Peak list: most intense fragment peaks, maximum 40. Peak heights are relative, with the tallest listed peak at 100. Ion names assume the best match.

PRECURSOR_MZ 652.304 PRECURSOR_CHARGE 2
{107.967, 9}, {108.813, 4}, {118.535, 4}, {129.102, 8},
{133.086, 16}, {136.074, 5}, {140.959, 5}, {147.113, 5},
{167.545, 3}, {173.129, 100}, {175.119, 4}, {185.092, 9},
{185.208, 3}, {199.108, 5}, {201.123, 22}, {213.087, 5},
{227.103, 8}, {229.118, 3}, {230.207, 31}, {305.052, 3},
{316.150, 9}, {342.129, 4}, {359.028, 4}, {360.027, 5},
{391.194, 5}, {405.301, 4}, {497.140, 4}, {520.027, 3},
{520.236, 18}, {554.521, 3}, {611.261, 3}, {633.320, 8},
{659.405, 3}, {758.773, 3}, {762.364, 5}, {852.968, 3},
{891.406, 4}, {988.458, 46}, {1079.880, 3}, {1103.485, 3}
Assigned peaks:
173.13 → a2
988.46 → y8
201.12 → b2
520.24 → y4
185.09 → int DP-CO
316.15 → b3
227.10 → int PE
213.09 → int DP
391.19 → y3
762.36 → y6
199.11 → int PE-CO
891.41 → y7
342.13 → int DPE
1103.49 → y9
229.12 → int ID
Suggested sequence: SIDPEE[Methyl]VESRE, probability 0.30; else SIDPEEVE[Methyl]SRE, probability 0.15; else other, probability 0.55
Localization is not certain.

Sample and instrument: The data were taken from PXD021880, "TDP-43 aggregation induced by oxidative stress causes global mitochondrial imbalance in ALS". Taxonomy: Mus musculus. The proteins underwent trypsin digestion. The data come from Q Exactive HF. The software merged each recognised isotope cluster into one peak at charge 1.